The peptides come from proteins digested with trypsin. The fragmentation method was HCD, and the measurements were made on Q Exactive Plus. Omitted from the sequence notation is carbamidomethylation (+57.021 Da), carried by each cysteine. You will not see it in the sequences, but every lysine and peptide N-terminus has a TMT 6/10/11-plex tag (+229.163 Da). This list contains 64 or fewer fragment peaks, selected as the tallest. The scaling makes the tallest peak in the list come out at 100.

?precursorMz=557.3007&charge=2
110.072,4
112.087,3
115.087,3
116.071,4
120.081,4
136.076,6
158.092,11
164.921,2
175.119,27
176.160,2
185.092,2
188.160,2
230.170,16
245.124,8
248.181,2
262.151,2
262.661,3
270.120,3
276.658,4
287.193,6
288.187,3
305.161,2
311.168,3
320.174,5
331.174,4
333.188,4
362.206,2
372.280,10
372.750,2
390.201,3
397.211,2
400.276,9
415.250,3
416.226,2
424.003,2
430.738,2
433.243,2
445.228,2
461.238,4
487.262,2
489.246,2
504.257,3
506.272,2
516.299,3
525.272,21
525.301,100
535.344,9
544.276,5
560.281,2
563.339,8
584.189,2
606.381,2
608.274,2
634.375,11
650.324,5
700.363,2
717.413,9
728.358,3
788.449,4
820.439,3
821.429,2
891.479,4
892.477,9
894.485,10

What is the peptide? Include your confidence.
GIYAM(+15.99)ASR (0.99)

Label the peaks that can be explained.
525.301 = precursor-64^2; 175.119 = y1; 230.170 = whole tag; 634.375 = b4; 158.092 = y1-17; 372.280 = a2; 535.344 = a3; 717.413 = b5-64; 400.276 = b2; 563.339 = b3; 245.124 = y2-17; 136.076 = imm. Y; 287.193 = b1; 650.324 = y6-64; 788.449 = b6-64; 333.188 = y3; 112.087 = imm. R-17; 262.151 = y2; 487.262 = y5-64; 416.226 = y4-64; 606.381 = a4

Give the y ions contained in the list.
y1, y2 and y3.

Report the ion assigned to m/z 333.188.
At m/z 333.188: y3, corresponding to the last 3 residues (ASR), charge 1+.

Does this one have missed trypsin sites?
Count: 0.